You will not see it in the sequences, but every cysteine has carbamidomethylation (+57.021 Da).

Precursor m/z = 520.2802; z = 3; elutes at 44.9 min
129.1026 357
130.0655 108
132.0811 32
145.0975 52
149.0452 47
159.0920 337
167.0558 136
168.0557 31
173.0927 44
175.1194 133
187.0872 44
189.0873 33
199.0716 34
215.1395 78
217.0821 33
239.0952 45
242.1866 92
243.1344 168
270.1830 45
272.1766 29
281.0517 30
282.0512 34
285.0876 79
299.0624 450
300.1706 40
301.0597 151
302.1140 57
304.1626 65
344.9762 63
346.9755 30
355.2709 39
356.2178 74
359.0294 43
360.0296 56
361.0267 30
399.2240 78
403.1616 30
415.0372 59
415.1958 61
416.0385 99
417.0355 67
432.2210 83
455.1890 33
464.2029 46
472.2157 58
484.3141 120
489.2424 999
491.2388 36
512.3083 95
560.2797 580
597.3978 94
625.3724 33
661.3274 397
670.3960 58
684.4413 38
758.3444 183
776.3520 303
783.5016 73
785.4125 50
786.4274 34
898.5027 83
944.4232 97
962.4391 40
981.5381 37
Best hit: IKLQ(+0.98)IWDTAGQER
Match confidence: 40%
Runners-up: IKLQ(+0.98)LWDTAGQER [40%]; IKIQ(+0.98)LWDTAGQER [15%]
The I/L forms fit the peaks equally well.
Measured neutral mass: 1557.819 Da
Annotation (first sequence): 145.0975 is int TA-CO | 159.0920 is Imm-W | 173.0927 is int TA | 175.1194 is y1 | 189.0873 is int DT-CO | 199.0716 is int DT-H2O | 215.1395 is int LQ(+0.98)-CO | 217.0821 is int DT | 242.1866 is b2 | 243.1344 is int LQ(+0.98) | 272.1766 is int IW-CO | 300.1706 is int IW | 302.1140 is int WD | 304.1626 is y2 | 355.2709 is b3 | 356.2178 is int LQ(+0.98)I | 403.1616 is int WDT | 415.1958 is y3-NH3 | 432.2210 is y3 | 472.2157 is y4-NH3 | 484.3141 is b4 | 489.2424 is y4 | 560.2797 is y5 | 597.3978 is b5 | 661.3274 is y6 | 758.3444 is y7-H2O | 776.3520 is y7 | 898.5027 is b7 | 944.4232 is y8-H2O | 962.4391 is y8 | 981.5381 is b8-H2O

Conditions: Origin (species): Homo sapiens. The digest was prepared with trypsin. Fragmentation type: HCD.